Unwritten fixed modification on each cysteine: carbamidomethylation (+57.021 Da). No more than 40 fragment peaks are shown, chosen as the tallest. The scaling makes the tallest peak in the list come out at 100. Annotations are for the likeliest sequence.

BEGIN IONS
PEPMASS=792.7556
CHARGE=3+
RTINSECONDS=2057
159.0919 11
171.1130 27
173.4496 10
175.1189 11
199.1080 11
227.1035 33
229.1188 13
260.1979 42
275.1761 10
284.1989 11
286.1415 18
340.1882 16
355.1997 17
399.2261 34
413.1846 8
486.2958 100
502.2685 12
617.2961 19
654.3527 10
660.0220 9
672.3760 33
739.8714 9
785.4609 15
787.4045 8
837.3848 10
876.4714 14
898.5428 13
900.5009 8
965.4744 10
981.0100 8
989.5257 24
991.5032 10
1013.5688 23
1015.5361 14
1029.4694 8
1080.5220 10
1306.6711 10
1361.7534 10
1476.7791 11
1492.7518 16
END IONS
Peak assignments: 159.09 (imm. W); 171.11 (b2); 199.11 (int. PE-CO); 227.10 (int. PE); 229.12 (int. LD); 260.20 (y2); 284.20 (b3); 286.14 (int. GLD); 340.19 (int. PEL); 355.20 (int. PEK); 399.23 (b4); 413.18 (int. WPE); 486.30 (y4); 502.27 (int. PEKF); 617.30 (int. PEKFN[Deamidated]); 672.38 (y5); 739.87 (b13^2+); 785.46 (y6); 787.40 (b14-H2O^2+); 876.47 (y14^2+); 898.54 (y7); 981.01 (y16-NH3^2+); 989.53 (y16^2+); 1013.57 (y8); 1361.75 (y11); 1476.78 (y12)
ID: LGLDPEKFN[Deamidated]GYKDLLWPELK
Posterior probability: 98%
Alternatives: none in contention
Calculated mass: 2375.2413 Da
Cleavages seen: 12 of 19
Organism: Fusobacterium nucleatum
Observed mass: 2375.245 Da
Order not shown by the fragments: L1-G2, P5-E6, K7-F8, G10-K12, P17-E18, L19-K20

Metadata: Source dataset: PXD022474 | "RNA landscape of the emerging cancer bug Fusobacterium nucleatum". Species: Fusobacterium nucleatum subsp. nucleatum ATCC 23726. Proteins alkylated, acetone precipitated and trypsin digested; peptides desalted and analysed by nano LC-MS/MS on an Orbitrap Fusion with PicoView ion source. Recorded for this sample: strain: ATCC 23726. The protein sample was treated with trypsin for digestion. For these measurements the instrument was Orbitrap Fusion and fragmentation was done by HCD.